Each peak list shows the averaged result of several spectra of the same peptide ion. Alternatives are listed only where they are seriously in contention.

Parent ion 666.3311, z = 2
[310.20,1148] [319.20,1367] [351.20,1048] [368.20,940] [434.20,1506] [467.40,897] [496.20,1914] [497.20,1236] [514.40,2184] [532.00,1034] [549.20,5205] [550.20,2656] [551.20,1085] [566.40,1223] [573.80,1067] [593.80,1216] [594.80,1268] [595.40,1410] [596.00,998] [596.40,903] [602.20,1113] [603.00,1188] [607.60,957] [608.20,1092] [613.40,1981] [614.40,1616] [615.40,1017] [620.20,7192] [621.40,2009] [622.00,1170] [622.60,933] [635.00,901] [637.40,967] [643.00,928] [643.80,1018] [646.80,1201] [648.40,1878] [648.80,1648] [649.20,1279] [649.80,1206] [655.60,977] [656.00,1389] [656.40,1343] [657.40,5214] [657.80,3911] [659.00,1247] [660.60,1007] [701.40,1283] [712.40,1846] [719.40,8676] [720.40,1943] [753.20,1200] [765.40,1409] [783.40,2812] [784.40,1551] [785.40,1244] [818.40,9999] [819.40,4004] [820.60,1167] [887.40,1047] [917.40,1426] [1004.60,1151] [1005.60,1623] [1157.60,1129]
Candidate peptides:
1. GAAQSVVVADDGSR (0.99)
Calculated monoisotopic mass: 1330.6477 Da
Intensity explained: 54%
Cleavages seen: 9 of 13
Assignments: y3 +GSR = 319.20; y4 +D = 434.20; y5 +D = 549.20; y6 +A = 620.20; y7 +V = 719.40; y8 +V = 818.40; y9 +V = 917.40; y10 +S = 1004.60; b6 = 514.40; b7 +V = 613.40; b8 +V = 712.40; b9 +A = 783.40; b13 = 1157.60; b4-H2O = 310.20; b6-H2O = 496.20; b7-H2O = 595.40; b9-H2O = 765.40; p-H2O^2 = 657.40; y7 iso1 = 720.40; b9 iso1 = 784.40; y8 iso1 = 819.40

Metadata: Material from Danio rerio was analysed. The data were collected using CID fragmentation. Fragment masses are of low resolution, good to about 0.5 m/z.